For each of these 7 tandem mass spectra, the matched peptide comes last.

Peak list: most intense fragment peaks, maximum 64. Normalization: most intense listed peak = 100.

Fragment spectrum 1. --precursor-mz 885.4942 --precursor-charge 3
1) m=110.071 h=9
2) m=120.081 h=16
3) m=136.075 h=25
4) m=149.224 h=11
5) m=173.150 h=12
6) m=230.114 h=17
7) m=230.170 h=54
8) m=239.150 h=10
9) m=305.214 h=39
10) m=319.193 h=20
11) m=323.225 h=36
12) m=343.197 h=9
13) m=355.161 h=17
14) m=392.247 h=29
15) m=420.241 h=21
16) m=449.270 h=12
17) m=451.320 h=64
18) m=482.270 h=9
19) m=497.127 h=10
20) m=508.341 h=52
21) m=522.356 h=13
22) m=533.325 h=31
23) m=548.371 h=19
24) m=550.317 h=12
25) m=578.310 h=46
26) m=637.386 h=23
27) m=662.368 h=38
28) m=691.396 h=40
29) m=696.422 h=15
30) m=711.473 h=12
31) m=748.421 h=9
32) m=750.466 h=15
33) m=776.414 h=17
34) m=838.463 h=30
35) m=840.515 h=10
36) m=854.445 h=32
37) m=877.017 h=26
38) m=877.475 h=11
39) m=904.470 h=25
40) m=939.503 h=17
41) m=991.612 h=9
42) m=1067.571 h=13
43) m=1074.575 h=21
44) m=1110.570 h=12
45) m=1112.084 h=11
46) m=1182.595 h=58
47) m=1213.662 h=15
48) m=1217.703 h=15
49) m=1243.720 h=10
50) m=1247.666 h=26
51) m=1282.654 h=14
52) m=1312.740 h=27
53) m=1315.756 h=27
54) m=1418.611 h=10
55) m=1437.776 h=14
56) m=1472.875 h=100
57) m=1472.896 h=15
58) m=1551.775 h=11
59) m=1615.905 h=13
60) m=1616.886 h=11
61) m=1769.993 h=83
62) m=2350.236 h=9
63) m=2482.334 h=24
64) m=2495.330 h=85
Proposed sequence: (+304.21)-SGEIFTQDVRPEQLLEGK(+304.21)
Confidence in the match: high
Lower-ranked matches: nothing close
Ion assignments: 451.320 y1; 508.341 y2; 637.386 y3; 319.193 y3^2; 750.466 y4; 991.612 y6; 1217.703 y8; 1472.875 y10; 392.247 b1; 449.270 b2; 578.310 b3; 691.396 b4; 838.463 b5; 939.503 b6; 1067.571 b7; 1182.595 b8; 1437.776 b10; 550.317 a3; 355.161 PEQ internal; 482.270 VRPE internal; 120.081 imm(F); 305.214 intact tag

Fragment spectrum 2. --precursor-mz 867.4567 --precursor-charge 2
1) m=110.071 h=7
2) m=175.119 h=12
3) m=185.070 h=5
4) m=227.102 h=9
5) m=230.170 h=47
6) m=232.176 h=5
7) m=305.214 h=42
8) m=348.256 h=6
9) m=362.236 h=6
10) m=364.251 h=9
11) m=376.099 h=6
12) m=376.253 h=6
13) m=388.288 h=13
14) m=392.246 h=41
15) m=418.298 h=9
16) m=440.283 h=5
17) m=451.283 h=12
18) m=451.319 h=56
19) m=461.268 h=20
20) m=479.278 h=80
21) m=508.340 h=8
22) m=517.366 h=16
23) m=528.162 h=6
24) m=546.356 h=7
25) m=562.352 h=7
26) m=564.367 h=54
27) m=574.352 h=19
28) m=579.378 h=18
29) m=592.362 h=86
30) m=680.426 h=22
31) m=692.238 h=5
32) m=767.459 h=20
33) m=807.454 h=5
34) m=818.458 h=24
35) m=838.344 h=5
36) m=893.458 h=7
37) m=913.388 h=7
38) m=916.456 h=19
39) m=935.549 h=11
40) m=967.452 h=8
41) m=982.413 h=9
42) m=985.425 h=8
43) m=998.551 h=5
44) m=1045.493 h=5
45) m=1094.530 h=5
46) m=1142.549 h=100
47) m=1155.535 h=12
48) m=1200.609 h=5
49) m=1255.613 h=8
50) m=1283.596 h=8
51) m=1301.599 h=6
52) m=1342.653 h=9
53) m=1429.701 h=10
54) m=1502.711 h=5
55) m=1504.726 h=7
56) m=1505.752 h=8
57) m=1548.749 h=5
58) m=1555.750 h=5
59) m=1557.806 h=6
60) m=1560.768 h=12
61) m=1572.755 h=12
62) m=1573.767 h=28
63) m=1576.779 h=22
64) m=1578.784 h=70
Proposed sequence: [+304.2071]-SSLPEC[+45.9877]STQK[+304.2071]
Confidence in the match: fairly high
Lower-ranked matches: nothing close
Ion assignments: 451.319 y1; 579.378 y2; 680.426 y3; 767.459 y4; 916.456 y5; 1045.493 y6; 1142.549 y7; 392.246 b1; 479.278 b2; 592.362 b3; 818.458 b5; 967.452 b6; 1155.535 b8; 1283.596 b9; 562.352 y2-NH3; 461.268 b2-H2O; 574.352 b3-H2O; 364.251 a1; 451.283 a2; 564.367 a3; 227.102 PE internal; 376.099 PEC[+45.9877] internal; 692.238 PEC[+45.9877]STQ internal; 305.214 intact tag

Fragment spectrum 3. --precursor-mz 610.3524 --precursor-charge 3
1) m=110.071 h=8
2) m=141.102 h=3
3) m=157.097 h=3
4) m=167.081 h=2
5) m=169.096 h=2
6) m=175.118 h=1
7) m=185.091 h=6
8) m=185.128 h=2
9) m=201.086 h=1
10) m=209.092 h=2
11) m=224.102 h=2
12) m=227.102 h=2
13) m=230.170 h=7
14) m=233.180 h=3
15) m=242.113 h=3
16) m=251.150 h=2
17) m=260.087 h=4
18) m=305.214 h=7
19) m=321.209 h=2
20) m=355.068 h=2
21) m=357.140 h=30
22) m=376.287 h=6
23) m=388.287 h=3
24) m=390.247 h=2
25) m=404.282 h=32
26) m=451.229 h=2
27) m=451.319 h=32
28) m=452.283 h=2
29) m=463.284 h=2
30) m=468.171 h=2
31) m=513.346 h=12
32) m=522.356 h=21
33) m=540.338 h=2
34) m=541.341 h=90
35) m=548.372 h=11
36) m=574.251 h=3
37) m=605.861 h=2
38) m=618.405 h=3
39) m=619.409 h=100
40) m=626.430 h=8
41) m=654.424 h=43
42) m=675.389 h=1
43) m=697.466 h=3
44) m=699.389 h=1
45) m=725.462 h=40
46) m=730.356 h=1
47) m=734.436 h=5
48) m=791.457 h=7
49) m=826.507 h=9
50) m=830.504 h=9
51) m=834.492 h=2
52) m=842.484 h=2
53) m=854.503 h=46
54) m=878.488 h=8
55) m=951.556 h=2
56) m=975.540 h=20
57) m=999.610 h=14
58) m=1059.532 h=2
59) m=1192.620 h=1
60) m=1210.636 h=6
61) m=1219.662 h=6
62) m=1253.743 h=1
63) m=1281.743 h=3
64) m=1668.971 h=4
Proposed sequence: (+304.21)-VHLAEPSGDPAK(+304.21)
Confidence in the match: high
Lower-ranked matches: nothing close
Ion assignments: 451.319 y1; 522.356 y2; 619.409 y3; 734.436 y4; 791.457 y5; 878.488 y6; 975.540 y7; 404.282 b1; 541.341 b2; 654.424 b3; 725.462 b4; 854.503 b5; 951.556 b6; 1210.636 b9; 1192.620 b9-H2O; 376.287 a1; 513.346 a2; 626.430 a3; 697.466 a4; 826.507 a5; 141.102 PA-CO internal; 157.097 PS-CO internal; 167.081 PS-H2O internal; 169.096 PA internal; 185.091 PS internal; 185.128 LA internal; 201.086 AE internal; 209.092 EP-H2O internal; 224.102 PSG-H2O internal; 227.102 EP internal; 242.113 PSG internal; 251.150 HL internal; 260.087 SGD internal; 357.140 PSGD internal; 451.229 HLAE internal; 110.071 imm(H); 305.214 intact tag

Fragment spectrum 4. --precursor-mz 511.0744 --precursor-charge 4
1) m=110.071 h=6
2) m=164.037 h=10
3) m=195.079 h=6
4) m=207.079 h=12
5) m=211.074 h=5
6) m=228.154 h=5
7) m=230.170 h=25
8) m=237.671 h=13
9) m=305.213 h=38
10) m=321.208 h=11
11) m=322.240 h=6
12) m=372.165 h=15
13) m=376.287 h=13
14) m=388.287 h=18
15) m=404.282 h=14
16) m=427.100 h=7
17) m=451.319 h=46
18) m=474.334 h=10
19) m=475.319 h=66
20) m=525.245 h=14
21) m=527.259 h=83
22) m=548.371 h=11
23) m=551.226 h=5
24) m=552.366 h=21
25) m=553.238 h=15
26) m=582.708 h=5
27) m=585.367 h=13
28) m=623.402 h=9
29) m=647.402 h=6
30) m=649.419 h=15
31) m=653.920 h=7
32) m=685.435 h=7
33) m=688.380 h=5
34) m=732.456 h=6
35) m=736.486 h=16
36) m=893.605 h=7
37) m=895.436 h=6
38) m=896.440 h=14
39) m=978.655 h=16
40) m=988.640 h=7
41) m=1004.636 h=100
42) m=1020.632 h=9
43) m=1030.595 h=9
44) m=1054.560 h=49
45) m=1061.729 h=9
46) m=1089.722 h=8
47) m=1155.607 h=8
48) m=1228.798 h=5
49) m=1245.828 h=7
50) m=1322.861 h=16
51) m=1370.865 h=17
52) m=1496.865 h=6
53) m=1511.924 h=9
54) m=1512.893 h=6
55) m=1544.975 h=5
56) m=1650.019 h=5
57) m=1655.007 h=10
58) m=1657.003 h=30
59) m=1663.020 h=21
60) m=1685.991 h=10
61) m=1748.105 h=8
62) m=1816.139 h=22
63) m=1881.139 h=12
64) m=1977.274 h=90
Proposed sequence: (+304.21)-VK(+304.21)GPVRM(+15.99)PTK(+304.21)
Confidence in the match: fairly high
Lower-ranked matches: nothing close
Ion assignments: 451.319 y1; 552.366 y2; 649.419 y3; 404.282 b1; 893.605 b3; 1089.722 b5; 1245.828 b6; 732.456 y4-CH4SO; 1228.798 b6-NH3; 376.287 a1; 1061.729 a5; 305.213 intact tag

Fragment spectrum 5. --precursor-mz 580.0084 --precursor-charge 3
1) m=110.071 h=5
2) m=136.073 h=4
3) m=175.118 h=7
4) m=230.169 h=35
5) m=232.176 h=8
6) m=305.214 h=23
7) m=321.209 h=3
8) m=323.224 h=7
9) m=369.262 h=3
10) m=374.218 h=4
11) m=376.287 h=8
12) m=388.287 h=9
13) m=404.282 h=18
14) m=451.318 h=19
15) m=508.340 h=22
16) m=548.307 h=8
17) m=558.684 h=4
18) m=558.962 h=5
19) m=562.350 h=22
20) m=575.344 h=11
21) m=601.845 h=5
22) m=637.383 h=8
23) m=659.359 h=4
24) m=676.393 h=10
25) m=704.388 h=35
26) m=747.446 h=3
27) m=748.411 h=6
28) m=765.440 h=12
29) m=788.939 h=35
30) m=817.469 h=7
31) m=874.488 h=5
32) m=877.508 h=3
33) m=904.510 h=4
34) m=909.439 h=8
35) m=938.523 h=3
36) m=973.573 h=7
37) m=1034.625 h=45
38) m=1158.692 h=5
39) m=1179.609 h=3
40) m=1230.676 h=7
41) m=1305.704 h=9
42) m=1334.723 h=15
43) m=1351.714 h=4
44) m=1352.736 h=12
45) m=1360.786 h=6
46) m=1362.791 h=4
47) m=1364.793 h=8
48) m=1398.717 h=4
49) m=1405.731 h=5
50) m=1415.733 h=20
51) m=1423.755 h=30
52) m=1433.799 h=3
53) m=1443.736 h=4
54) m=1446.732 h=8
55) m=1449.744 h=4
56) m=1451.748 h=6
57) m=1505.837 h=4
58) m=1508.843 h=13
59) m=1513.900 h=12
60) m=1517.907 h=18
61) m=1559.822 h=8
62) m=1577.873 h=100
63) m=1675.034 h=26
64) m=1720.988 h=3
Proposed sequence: (+304.21)-VNGELRQEGK(+304.21)
Confidence in the match: high
Lower-ranked matches: nothing close
Ion assignments: 451.318 y1; 508.340 y2; 637.383 y3; 765.440 y4; 1034.625 y6; 1334.723 y9; 404.282 b1; 575.344 b3; 704.388 b4; 817.469 b5; 973.573 b6; 1230.676 b8; 748.411 y4-NH3; 374.218 y4-H2O^2; 904.510 y5-NH3; 601.845 y8-H2O^2; 659.359 y9-NH3^2; 376.287 a1; 676.393 a4; 305.214 intact tag

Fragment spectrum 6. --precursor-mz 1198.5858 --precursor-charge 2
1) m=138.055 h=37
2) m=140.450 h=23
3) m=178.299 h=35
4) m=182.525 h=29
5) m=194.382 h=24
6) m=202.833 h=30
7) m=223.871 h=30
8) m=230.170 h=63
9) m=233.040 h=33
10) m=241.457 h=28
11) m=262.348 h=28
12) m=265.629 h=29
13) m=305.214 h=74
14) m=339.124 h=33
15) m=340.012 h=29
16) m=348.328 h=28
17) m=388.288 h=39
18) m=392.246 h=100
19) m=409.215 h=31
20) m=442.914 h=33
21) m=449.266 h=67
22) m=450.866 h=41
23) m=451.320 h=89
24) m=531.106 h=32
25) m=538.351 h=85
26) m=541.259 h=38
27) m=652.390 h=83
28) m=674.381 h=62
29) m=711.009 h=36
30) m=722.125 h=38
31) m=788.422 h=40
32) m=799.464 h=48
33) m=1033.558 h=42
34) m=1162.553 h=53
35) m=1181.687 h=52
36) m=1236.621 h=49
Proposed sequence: (+304.21)-SGPGAGGGGSGDSDSFFNSK(+304.21)
Confidence in the match: fairly high
Lower-ranked matches: nothing close
Ion assignments: 451.320 y1; 538.351 y2; 652.390 y3; 799.464 y4; 1033.558 y6; 392.246 b1; 449.266 b2; 674.381 b5; 788.422 b7; 305.214 intact tag

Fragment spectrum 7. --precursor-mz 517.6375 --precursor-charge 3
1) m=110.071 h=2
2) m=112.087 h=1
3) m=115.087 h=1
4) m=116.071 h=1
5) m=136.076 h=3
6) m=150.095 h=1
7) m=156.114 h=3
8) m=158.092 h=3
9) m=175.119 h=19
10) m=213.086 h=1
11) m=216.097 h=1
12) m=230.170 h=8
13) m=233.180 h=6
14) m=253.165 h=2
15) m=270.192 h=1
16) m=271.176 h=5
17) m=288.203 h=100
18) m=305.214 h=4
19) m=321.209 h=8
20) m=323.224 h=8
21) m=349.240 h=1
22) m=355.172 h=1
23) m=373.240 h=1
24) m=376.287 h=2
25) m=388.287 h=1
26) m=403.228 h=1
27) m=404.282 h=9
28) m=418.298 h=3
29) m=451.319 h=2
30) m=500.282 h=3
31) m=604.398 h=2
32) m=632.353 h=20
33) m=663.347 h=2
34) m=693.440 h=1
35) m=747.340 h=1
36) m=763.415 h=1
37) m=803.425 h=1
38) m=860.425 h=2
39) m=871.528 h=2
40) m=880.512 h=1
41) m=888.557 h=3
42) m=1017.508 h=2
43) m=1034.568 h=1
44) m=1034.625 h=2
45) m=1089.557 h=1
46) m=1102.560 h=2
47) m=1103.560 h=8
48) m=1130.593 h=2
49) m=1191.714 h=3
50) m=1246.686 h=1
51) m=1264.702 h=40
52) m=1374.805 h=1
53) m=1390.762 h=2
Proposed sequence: (+304.21)-VISQRYPDIR
Confidence in the match: high
Lower-ranked matches: nothing close
Ion assignments: 175.119 y1; 288.203 y2; 403.228 y3; 500.282 y4; 663.347 y5; 404.282 b1; 604.398 b3; 888.557 b5; 632.353 b8^2; 158.092 y1-NH3; 270.192 y2-H2O; 271.176 y2-NH3; 1017.508 y8-NH3; 1130.593 y9-NH3; 871.528 b5-NH3; 376.287 a1; 213.086 PD internal; 216.097 SQ internal; 112.087 imm(R-NH3); 136.076 imm(Y); 305.214 intact tag

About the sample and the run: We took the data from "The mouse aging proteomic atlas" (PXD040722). Species of origin: Mus musculus. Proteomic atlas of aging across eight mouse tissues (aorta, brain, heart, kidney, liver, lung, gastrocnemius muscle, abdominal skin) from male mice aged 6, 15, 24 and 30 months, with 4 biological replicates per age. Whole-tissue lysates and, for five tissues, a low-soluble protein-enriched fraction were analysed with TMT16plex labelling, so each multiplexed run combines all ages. The enzyme used for digestion was trypsin. MS instrument: Orbitrap Fusion Lumos.